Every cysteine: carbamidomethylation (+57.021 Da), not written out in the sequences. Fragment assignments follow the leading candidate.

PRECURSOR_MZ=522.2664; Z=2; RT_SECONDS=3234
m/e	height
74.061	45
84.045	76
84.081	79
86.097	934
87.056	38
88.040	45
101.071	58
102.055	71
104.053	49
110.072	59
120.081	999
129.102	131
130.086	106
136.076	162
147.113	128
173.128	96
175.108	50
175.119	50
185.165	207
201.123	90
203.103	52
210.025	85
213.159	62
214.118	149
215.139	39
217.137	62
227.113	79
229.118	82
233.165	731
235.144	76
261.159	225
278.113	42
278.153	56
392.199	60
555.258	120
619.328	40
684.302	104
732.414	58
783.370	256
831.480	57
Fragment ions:
y1 +K 147.113
y2 +M 278.153
y3 +N 392.199
y4 +Y 555.258
y5 +E 684.302
y6 +V 783.370
b2 +FL 261.159
y1-H2O 129.102
y1-NH3 130.086
a2 233.165
int LV-CO 185.165
int VE-CO 201.123
int LV 213.159
int VE 229.118
int YN 278.113
immonium E-H2O 84.045
immonium K-NH3 84.081
immonium L/I 86.097
immonium N 87.056
immonium E 102.055
immonium M 104.053
immonium F 120.081
immonium Y 136.076
Best candidate: FLVEYNMK - 99%
PTMs: none | Elemental formula: C49H74N10O13S | Theoretical neutral mass: 1042.5158 Da | Precursor mass error: +2.4 ppm | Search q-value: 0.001 | Precursor neutral mass: 1042.518 Da | Order not fixed by the main ion series: F1-L2

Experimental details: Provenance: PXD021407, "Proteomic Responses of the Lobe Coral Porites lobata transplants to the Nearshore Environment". Material from Porites lobata was analysed. Conditions of this sample: material: coral fragment; extract: host S9 post-mitochondrial protein fraction, tryptic digest. Digested with trypsin. Fragmentation by HCD; spectra measured on Q Exactive.